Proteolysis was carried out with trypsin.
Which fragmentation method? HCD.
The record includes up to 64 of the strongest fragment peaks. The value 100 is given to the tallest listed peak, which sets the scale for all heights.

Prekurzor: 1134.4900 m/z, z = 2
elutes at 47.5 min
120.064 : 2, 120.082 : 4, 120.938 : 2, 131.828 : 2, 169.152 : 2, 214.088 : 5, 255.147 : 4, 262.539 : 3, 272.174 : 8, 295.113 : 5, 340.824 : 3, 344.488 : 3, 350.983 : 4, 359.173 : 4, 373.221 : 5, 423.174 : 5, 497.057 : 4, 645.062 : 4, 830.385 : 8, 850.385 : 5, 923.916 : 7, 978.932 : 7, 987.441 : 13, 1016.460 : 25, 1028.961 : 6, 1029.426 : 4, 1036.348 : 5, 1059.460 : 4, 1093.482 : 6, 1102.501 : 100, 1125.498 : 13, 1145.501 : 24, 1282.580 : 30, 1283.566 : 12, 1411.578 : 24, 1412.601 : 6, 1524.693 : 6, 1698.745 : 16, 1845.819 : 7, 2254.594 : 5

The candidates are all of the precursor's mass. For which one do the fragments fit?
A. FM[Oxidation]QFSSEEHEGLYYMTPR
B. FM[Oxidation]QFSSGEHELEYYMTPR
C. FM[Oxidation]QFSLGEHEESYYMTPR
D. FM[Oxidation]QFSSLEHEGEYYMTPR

Candidate D.

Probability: 99%
Ion assignments: 120.082 [Imm-F], 255.147 [y2-NH3], 272.174 [y2], 295.113 [b2], 359.173 [b3-CH4SO], 373.221 [y3], 423.174 [b3], 830.385 [y6], 978.932 [y16-NH3(2+)], 987.441 [y16(2+)], 1016.460 [y8], 1102.501 [parent-CH4SO(2+)], 1125.498 [parent-H2O(2+)], 1145.501 [y9], 1282.580 [y10], 1411.578 [y11], 1524.693 [y12], 1698.745 [y14], 1845.819 [y15]